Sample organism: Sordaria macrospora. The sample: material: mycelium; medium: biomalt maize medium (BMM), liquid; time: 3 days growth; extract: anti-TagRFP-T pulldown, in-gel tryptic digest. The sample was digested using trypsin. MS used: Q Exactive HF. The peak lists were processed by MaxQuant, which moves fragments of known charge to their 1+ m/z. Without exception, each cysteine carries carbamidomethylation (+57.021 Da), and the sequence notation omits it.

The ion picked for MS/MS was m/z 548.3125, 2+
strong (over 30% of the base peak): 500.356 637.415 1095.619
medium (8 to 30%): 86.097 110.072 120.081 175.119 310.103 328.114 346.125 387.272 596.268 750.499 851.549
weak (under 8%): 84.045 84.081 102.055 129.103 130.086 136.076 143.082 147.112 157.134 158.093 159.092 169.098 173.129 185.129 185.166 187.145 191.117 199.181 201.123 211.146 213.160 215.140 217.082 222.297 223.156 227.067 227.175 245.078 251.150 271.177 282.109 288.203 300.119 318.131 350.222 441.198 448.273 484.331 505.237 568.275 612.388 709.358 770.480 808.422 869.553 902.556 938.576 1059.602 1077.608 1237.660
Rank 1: ELEHSLVIR
P(correct): 0.85
Other contenders: ELESHLVIR (prob. 0.10)
The peaks leave doubt about the order of one residue pair.
Matched intensity: 43%
Backbone bonds with an ion: 4 of 8
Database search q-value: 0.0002
Taxon: Sordaria macrospora
Neutral mass: 1094.610 Da
Assignments (best match): Imm-E-H2O (84.05); Imm-L/I (86.10); a1 (102.06); Imm-H (110.07); y1-NH3 (158.09); y1 (175.12); a2 (215.14); y2-NH3 (271.18); y2 (288.20); y3 (387.27); y4 (500.36); a5 (568.28); b5 (596.27); b6 (709.36); b7 (808.42); parent (1095.62)